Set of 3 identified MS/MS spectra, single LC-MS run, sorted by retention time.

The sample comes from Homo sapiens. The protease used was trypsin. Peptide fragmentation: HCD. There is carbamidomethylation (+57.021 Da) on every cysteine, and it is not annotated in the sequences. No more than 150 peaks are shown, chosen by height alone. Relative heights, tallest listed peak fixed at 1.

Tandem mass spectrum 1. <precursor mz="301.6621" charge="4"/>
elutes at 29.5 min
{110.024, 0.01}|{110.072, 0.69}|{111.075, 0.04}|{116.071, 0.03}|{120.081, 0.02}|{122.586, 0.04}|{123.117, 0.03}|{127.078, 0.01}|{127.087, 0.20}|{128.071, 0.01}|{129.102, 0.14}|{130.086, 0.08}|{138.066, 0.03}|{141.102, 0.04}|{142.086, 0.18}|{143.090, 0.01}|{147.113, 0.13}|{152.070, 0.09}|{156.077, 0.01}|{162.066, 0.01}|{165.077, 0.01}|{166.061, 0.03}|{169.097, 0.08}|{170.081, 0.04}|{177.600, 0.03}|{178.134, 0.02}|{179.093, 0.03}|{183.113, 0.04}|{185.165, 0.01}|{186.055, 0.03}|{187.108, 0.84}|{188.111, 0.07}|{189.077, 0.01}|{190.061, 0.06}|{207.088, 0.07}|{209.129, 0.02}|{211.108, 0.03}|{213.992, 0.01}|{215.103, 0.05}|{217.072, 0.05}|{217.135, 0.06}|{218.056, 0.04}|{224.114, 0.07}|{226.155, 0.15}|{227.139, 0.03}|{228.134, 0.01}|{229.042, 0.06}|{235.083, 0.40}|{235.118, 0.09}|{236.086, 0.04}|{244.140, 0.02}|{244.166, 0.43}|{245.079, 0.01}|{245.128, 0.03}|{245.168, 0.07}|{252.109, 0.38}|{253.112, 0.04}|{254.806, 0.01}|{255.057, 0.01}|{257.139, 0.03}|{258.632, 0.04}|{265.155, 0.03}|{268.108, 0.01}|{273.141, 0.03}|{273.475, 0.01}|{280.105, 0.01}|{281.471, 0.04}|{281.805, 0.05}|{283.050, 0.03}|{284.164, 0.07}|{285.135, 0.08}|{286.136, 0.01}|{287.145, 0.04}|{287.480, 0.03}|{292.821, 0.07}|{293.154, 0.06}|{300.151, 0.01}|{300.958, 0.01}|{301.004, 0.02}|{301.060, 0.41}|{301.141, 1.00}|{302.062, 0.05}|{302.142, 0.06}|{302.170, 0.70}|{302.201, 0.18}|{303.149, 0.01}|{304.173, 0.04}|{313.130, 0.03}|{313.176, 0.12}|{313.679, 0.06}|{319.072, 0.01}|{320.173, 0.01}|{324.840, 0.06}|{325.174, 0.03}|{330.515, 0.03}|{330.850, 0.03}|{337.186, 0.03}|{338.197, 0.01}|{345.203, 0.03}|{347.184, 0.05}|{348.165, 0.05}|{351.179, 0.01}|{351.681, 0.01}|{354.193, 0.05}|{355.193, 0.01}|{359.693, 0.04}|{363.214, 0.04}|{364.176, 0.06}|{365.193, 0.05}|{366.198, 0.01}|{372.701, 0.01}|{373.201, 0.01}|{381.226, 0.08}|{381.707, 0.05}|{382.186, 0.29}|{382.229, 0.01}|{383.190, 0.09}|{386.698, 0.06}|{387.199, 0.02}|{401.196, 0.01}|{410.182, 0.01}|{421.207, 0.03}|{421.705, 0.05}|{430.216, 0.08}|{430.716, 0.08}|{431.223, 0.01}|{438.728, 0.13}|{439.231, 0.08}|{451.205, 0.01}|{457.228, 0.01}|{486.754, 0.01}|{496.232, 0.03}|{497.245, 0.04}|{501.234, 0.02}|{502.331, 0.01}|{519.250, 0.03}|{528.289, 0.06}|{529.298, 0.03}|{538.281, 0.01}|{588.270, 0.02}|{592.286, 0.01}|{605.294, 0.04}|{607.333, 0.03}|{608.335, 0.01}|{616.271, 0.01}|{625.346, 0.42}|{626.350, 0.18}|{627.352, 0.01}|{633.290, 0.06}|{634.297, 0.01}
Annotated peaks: 147.11 = y1 +K | 244.17 = y2 +P | 122.59 = y2^2 | 381.23 = y3 +H | 528.29 = y4 +F | 625.35 = y5 +P | 313.18 = y5^2 | 381.71 = y6^2 +H | 254.81 = y6^3 | 438.73 = y7^2 +N | 292.82 = y7^3 | 330.52 = y8^3 +L | 215.10 = b2 +DV | 129.10 = y1-18 | 130.09 = y1-17 | 226.16 = y2-18 | 227.14 = y2-17 | 363.21 = y3-18 | 430.22 = y7-17^2 | 486.75 = y8-17^2 | 187.11 = a2 | 217.14 = internal PF-28 | 224.11 = internal NH-28 | 228.13 = internal LN | 235.12 = internal HP | 245.13 = internal PF | 252.11 = internal NH | 257.14 = internal FH-28 | 285.14 = internal FH | 365.19 = internal LNH | 382.19 = internal HPF | 496.23 = internal NHPF | 519.25 = internal HPFH | 110.07 = imm(H) | 120.08 = imm(F) | 111.08 = imm(H) M+1 | 188.11 = a2 M+1 | 245.17 = y2 M+1 | 253.11 = internal NH M+1 | 286.14 = internal FH M+1 | 293.15 = y7^3 M+1 | 313.68 = y5^2 M+1 | 330.85 = y8^3 M+1 | 366.20 = internal LNH M+1 | 382.23 = y3 M+1 | 383.19 = internal HPF M+1 | 430.72 = y7-17^2 M+1 | 439.23 = y7^2 M+1 | 626.35 = y5 M+1 | 627.35 = y5 M+2
Putative peptide: DVLNHPFHPK
P(correct): 0.99
Modifications: none; Chemical formula: C56H82N16O14; Precursor mass error: -0.3 ppm; Taxon: Homo sapiens

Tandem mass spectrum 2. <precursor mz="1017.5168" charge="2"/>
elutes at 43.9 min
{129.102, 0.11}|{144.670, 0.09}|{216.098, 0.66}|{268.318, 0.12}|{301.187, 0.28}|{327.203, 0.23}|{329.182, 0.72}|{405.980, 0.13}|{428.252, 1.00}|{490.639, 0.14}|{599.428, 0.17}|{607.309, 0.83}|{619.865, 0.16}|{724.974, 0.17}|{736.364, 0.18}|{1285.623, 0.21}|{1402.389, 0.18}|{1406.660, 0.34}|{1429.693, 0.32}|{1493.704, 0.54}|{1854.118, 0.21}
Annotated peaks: 607.31 = y5 | 1406.66 = y12 | 1493.70 = y13 +S | 216.10 = b3 +TGG | 329.18 = b4 +L | 428.25 = b5 +V | 129.10 = y1-18 | 1429.69 = y13-64 | 301.19 = a4 | 327.20 = internal GGLV
Putative peptide: TGGLVISGPM(ox)LQQEPESFK
P(correct): 0.90
Modifications: oxidation on M10; Chemical formula: C89H144N22O30S; Precursor mass error: +2.5 ppm; Taxon: Homo sapiens

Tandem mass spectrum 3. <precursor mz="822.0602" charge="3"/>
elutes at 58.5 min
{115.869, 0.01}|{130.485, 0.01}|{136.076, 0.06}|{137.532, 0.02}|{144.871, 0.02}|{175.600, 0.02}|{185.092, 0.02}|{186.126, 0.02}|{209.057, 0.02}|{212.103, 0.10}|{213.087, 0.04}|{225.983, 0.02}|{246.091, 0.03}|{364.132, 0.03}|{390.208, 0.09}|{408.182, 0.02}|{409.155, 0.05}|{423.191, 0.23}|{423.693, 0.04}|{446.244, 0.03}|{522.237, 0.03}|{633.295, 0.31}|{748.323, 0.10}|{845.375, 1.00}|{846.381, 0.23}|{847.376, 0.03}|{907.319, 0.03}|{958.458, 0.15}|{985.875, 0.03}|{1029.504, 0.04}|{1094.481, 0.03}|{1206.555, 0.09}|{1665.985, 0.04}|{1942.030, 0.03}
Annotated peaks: 390.21 = y3 +QSR | 633.30 = y6 +AGD | 748.32 = y7 +D | 845.38 = y8 +P | 423.19 = y8^2 | 958.46 = y9 +L | 1029.50 = y10 +A | 246.09 = b3 +GGM | 409.16 = b4 +Y | 522.24 = b5 +L | 185.09 = internal PD-28 | 213.09 = internal PD | 136.08 = imm(Y) | 423.69 = y8^2 M+1 | 846.38 = y8 M+1
Putative peptide: GGMYLEDLDVLAGTALPDAGDQSR
P(correct): 0.90
Modifications: none; Chemical formula: C104H166N28O39S; Precursor mass error: +0.0 ppm; Taxon: Homo sapiens